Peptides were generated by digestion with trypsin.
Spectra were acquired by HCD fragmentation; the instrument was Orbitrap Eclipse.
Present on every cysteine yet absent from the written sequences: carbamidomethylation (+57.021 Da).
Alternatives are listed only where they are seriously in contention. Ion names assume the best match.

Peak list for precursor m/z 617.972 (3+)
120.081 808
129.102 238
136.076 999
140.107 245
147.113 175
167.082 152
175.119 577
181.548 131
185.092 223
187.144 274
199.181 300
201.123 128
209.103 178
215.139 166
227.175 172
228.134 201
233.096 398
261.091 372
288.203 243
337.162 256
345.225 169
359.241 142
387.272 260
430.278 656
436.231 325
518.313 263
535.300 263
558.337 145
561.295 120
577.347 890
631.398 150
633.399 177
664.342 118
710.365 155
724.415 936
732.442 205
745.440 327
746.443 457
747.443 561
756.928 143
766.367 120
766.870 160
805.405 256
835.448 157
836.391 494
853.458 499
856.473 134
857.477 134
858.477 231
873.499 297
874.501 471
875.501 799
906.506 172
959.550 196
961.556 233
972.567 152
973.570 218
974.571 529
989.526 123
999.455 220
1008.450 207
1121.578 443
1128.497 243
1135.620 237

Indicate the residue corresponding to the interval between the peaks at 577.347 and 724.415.
Between the peaks lies a gap of 147.068, matching phenylalanine (F), for which the residue mass is 147.068.

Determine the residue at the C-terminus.
Arginine (R).

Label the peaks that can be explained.
y_1 (175.119) | y_2 (359.241) | y_3 (430.278) | y_4 (577.347) | y_5 (724.415) | y_6 (853.458) | b_2 (209.103) | b_3 (337.162) | b_4 (436.231) | b_5 (535.300) | b_6 (664.342) | b_8 (836.391) | b_9 (999.455) | b_10 (1128.497) | y_6-H2O (835.448) | imm. F (120.081) | imm. Y (136.076)

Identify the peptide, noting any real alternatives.
1. AHQVVEDGYEFFAK[Propionyl]R - high, 90%

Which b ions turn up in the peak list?
b2, b3, b4, b5, b6, b8, b9 and b10.

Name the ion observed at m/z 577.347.
The signal at m/z 577.347 is annotated y_4: the last 4 residues (FAKR), charge 1+.

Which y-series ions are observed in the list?
y1, y2, y3, y4, y5 and y6.